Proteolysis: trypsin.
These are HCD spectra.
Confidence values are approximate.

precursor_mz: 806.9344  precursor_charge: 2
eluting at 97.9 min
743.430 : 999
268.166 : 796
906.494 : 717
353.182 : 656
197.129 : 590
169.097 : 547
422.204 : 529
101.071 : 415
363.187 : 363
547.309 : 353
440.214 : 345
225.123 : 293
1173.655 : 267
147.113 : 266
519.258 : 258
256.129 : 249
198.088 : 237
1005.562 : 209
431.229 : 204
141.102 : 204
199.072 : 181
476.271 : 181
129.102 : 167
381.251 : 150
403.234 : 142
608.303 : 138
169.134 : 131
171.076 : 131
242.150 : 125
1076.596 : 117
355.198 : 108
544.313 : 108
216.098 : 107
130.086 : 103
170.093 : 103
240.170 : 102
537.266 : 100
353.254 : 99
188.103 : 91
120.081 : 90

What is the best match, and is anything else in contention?
[-17.0265]-QLQSPAVYPVALSEK
Reliability: 0.99

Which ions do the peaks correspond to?
101.071 is imm Q, 129.102 is y1-H2O, 130.086 is y1-NH3, 141.102 is internal PA-CO, 147.113 is y1, 169.097 is internal PA, 188.103 is internal QS-CO, 197.129 is a2, 198.088 is internal QS-H2O, 216.098 is internal QS, 225.123 is b2, 242.150 is internal LQ, 256.129 is internal SPA, 268.166 is internal PAV, 353.182 is b3, 355.198 is internal SPAV, 363.187 is y3, 381.251 is internal PVAL, 422.204 is b4-H2O, 431.229 is internal PAVY, 440.214 is b4, 476.271 is y4, 519.258 is b5-H2O, 537.266 is b5, 547.309 is y5, 608.303 is b6, 743.430 is y7, 906.494 is y8, 1005.562 is y9, 1076.596 is y10, 1173.655 is y11

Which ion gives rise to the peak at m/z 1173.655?
It is y11 at m/z 1173.655: the last 11 residues (PAVYPVALSEK), charge 1+.

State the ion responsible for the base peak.
m/z 743.430 is labelled y7, which refers to the last 7 residues (PVALSEK), charge 1+.